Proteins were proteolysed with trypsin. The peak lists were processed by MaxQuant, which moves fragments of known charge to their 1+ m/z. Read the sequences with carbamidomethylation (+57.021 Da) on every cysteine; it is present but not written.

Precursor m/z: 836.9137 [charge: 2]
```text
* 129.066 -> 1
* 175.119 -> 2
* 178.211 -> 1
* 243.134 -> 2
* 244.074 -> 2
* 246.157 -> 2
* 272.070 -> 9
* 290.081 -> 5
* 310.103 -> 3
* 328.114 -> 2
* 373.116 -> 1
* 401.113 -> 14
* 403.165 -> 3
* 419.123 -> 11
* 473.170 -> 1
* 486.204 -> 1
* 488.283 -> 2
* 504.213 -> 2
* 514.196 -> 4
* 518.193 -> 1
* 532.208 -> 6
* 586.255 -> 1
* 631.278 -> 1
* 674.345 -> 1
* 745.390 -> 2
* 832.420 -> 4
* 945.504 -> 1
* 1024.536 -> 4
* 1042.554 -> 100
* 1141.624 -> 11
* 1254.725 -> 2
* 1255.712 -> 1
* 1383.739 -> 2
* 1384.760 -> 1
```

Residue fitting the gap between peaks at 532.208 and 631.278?
The spacing of 99.070 matches valine (V), whose residue mass is 99.068.

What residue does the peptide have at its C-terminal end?
R = arginine.

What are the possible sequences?
ECELVPLSAGELEAR [confident, 99%]

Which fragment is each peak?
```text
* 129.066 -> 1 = AG internal
* 175.119 -> 2 = y1+
* 178.211 -> 1 = ?
* 243.134 -> 2 = EL internal
* 244.074 -> 2 = ?
* 246.157 -> 2 = y2+
* 272.070 -> 9 = b2-H2O+
* 290.081 -> 5 = b2+
* 310.103 -> 3 = ?
* 328.114 -> 2 = ?
* 373.116 -> 1 = ?
* 401.113 -> 14 = b3-H2O+
* 403.165 -> 3 = CEL internal
* 419.123 -> 11 = b3+
* 473.170 -> 1 = ?
* 486.204 -> 1 = ?
* 488.283 -> 2 = y4+
* 504.213 -> 2 = a4+
* 514.196 -> 4 = b4-H2O+
* 518.193 -> 1 = ?
* 532.208 -> 6 = b4+
* 586.255 -> 1 = ?
* 631.278 -> 1 = b5+
* 674.345 -> 1 = y6+
* 745.390 -> 2 = y7+
* 832.420 -> 4 = y8+
* 945.504 -> 1 = y9+
* 1024.536 -> 4 = y10-H2O+
* 1042.554 -> 100 = y10+
* 1141.624 -> 11 = y11+
* 1254.725 -> 2 = ?
* 1255.712 -> 1 = ?
* 1383.739 -> 2 = y13+
* 1384.760 -> 1 = ?
```

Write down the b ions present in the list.
b2, b3, b4 and b5.

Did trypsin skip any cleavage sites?
Missed sites: 0.